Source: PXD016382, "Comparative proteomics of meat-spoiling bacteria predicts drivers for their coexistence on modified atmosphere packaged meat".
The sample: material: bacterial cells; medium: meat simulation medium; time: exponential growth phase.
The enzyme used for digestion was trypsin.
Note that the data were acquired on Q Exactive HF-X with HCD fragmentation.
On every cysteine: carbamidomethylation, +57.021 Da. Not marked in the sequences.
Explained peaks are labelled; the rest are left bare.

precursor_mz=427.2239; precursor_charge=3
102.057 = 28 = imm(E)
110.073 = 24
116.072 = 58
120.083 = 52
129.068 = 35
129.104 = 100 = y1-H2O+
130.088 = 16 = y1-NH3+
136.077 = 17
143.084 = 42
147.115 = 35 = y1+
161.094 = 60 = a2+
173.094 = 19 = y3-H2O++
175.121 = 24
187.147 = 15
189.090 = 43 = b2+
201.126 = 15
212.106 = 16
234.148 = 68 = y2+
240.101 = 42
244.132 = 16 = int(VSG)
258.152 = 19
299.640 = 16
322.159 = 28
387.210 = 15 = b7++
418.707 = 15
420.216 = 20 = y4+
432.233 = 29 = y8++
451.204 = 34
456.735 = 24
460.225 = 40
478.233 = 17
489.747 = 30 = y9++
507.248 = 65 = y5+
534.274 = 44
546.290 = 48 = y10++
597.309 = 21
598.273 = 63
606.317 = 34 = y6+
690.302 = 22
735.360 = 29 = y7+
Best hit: STLDKEVSGESK
Confidence in the match: 99%
Next best: none found
Mods: none
Chemical formula: C52H90N14O23
Calculated monoisotopic mass: 1278.6303 Da
Matched intensity: 49%
Cleavages seen: 9 of 11
Observed mass: 1278.650 Da